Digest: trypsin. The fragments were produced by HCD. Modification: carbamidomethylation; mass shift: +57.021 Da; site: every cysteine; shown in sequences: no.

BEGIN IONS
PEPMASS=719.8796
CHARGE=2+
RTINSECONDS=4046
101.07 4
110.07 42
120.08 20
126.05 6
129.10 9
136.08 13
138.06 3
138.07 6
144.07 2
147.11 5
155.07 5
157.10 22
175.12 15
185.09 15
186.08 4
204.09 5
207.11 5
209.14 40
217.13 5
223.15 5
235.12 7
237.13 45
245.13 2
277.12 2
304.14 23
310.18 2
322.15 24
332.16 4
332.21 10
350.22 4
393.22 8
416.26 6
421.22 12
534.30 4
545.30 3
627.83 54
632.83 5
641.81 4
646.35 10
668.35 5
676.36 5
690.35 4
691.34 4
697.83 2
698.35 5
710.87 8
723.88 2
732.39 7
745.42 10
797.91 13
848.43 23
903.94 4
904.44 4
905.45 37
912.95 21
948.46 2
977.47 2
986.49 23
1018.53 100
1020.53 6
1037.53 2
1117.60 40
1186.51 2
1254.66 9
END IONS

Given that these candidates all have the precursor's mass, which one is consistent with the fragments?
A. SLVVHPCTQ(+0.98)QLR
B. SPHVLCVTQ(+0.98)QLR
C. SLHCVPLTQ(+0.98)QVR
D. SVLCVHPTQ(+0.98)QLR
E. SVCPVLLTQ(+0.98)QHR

It is B, SPHVLCVTQ(+0.98)QLR.

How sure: fairly confident
Assignments:
mz,ion
101.07,imm Q
110.07,imm H
157.10,a2
175.12,y1
185.09,b2
209.14,internal-HV-28
235.12,internal-PH
237.13,internal-HV
304.14,b3-18
322.15,b3
350.22,internal-HVL
416.26,y3
421.22,b4
534.30,b5
545.30,y4
627.83,y10(2+)
646.35,y5
676.36,y11(2+)
710.87,precursor-18(2+)
745.42,y6
905.45,y7
1018.53,y8
1117.60,y9
1254.66,y10